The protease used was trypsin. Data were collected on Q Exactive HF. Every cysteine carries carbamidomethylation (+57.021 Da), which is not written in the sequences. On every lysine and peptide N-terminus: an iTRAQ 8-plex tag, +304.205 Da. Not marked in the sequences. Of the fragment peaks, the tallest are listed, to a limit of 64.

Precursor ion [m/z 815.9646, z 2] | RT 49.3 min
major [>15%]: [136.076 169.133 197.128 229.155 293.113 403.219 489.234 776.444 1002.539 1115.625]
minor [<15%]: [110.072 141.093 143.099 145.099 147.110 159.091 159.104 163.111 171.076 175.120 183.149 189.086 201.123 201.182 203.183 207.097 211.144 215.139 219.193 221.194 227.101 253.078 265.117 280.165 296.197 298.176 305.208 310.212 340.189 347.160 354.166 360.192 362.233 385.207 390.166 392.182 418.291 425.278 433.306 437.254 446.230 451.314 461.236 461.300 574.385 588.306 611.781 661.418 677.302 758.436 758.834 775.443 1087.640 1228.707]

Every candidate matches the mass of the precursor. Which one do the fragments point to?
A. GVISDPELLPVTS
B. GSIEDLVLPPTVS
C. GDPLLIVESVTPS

A, peptide GVISDPELLPVTS. b and y ions that find a matching peak: 11 for A, 3 for B and 3 for C.

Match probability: 0.99
Assignments:
207.097 y2
403.219 y4
758.436 y7
362.233 b1
461.300 b2
574.385 b3
661.418 b4
776.444 b5
1002.539 b7
1115.625 b8
1228.707 b9
189.086 y2-H2O
385.207 y4-H2O
433.306 a2
280.165 internal PVT-H2O
298.176 internal PVT
310.212 internal LPV
340.189 internal PEL